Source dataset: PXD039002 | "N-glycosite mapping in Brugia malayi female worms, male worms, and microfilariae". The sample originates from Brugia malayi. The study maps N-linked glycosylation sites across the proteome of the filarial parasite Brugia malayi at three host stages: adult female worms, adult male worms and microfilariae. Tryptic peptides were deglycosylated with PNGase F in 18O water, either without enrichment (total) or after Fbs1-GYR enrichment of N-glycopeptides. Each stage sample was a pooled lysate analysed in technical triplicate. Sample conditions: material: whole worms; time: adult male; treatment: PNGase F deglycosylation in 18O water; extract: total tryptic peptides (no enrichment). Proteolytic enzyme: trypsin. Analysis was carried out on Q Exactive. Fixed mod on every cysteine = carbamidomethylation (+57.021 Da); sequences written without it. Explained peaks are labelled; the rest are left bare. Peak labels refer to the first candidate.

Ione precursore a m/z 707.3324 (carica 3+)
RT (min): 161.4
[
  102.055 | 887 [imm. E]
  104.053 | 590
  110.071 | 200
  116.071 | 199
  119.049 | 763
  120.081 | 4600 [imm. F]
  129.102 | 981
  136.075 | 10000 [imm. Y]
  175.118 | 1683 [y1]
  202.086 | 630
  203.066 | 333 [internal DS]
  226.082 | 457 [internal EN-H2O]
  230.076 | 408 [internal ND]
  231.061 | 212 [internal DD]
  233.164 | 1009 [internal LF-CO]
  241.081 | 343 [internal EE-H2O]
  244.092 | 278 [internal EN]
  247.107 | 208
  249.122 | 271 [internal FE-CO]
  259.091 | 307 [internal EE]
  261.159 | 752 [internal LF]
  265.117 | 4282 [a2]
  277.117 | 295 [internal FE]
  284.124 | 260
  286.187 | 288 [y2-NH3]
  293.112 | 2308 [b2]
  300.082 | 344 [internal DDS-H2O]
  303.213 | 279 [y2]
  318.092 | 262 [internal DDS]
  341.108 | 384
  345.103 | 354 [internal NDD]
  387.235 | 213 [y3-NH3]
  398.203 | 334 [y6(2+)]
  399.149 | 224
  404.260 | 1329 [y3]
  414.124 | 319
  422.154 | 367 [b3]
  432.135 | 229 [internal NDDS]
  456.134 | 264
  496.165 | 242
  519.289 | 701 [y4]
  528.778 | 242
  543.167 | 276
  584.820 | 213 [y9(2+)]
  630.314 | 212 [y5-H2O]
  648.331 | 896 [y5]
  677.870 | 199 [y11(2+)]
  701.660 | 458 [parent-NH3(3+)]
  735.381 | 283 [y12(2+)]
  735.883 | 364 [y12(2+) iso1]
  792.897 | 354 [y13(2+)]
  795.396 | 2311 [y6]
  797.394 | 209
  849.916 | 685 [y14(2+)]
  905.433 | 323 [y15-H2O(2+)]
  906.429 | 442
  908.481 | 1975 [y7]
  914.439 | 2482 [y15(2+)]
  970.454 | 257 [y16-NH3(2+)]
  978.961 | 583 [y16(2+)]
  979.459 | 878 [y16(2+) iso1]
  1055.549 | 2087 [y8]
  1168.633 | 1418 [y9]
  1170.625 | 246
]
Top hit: YEENDDSVLFLFEDTKR [very high, 99%]
Monoisotopic mass: 2118.9746 Da | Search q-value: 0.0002